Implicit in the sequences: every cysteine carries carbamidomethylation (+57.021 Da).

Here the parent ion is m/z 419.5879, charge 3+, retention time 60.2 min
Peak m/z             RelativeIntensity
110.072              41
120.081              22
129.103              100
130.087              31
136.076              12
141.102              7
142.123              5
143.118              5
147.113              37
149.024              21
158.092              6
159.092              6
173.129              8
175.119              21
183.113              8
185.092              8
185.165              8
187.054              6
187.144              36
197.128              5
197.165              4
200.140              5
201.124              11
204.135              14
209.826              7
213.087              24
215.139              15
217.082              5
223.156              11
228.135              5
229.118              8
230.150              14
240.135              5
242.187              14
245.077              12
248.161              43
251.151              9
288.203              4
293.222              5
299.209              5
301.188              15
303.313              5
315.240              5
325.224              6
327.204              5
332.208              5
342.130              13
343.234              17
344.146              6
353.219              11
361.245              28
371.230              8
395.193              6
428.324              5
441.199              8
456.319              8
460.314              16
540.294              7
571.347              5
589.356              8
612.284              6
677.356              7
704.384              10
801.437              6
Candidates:
#1 LKTLPDEVLTK (0.99)
Mods: none
Molecular formula: C57H101N13O18
Calculated mass: 1255.7388 Da
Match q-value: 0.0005
Protein match: Apoptosis inhibitor 5 (Api5, O35841)
Organism: Mus musculus
Stretches of unproven order: L1-K2
Explained peaks: [(129.103, "y1-H2O"), (130.087, "y1-NH3"), (147.113, "y1"), (230.150, "y2-H2O"), (242.187, "b2"), (248.161, "y2"), (315.240, "a3"), (325.224, "b3-H2O"), (342.130, "int. PDE"), (343.234, "b3"), (344.146, "int. DEV"), (361.245, "y3"), (428.324, "a4"), (441.199, "int. PDEV"), (456.319, "b4"), (460.314, "y4"), (571.347, "y5-H2O"), (589.356, "y5"), (704.384, "y6"), (801.437, "y7")]

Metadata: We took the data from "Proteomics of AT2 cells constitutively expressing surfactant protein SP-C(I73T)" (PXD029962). Organism of origin: Mus musculus. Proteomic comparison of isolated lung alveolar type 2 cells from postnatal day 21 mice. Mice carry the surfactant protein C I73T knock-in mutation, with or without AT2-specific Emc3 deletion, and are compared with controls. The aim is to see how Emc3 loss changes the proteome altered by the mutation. Sample details: strain: C57BL/6J; material: isolated lung alveolar type 2 cells; genotype: Sftpc I73T knock-in (I73T/CreERT). Protease: trypsin. Run on Q Exactive HF, fragmented with HCD.